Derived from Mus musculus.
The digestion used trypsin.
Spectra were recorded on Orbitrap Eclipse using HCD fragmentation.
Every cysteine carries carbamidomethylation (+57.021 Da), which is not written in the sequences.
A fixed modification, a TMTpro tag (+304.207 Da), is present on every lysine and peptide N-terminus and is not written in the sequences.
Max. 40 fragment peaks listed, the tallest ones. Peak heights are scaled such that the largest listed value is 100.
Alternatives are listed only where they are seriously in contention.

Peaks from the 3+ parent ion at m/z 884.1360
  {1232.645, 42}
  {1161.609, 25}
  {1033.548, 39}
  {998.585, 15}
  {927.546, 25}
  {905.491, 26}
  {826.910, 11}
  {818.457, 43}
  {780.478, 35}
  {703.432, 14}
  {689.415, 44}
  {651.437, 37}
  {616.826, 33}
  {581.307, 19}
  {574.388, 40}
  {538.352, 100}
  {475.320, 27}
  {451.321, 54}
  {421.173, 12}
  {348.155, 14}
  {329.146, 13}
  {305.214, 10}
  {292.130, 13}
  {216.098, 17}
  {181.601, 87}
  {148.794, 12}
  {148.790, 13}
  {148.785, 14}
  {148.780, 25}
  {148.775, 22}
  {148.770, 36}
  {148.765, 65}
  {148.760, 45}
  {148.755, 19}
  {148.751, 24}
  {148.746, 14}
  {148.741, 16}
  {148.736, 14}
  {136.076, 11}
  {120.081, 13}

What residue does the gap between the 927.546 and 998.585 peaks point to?
Difference 71.039, in line with alanine (A) (residue mass 71.037).

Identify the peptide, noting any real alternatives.
GIVDQ[+0.9840]SQQAYQEAFEISK
Confidence: 99%
Alternatives: nothing close

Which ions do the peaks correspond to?
451.321 = y1, 538.352 = y2, 651.437 = y3, 780.478 = y4, 927.546 = y5, 998.585 = y6, 475.320 = b2, 574.388 = b3, 689.415 = b4, 818.457 = b5, 905.491 = b6, 1033.548 = b7, 1161.609 = b8, 1232.645 = b9, 216.098 = int SQ, 292.130 = int YQ, 329.146 = int QEA, 348.155 = int EAF, 421.173 = int YQE, 120.081 = F immonium, 136.076 = Y immonium, 305.214 = cleaved tag

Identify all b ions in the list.
b2, b3, b4, b5, b6, b7, b8 and b9.